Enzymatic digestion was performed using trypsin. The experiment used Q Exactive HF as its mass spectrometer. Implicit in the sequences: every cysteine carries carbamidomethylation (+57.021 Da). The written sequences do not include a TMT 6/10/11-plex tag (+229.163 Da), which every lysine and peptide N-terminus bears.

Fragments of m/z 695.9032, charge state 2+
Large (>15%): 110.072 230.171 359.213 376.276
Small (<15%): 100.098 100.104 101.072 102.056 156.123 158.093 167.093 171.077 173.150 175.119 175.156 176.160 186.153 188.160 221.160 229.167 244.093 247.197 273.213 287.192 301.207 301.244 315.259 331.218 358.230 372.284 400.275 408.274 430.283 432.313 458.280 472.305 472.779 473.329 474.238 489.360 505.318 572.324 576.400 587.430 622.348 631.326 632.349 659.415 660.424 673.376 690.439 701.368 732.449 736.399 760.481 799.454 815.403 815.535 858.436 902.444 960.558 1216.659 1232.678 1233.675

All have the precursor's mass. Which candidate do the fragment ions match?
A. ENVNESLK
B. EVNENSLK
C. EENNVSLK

Answer: B

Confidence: 0.99
Fragment ions:
mz,ion
230.17,whole tag
376.28,y1
359.21,b1
331.22,a1
701.37,b4
458.28,b2
572.32,b3
489.36,y2
690.44,y4
430.28,a2
902.44,b6
815.40,b5
102.06,imm E
673.38,a4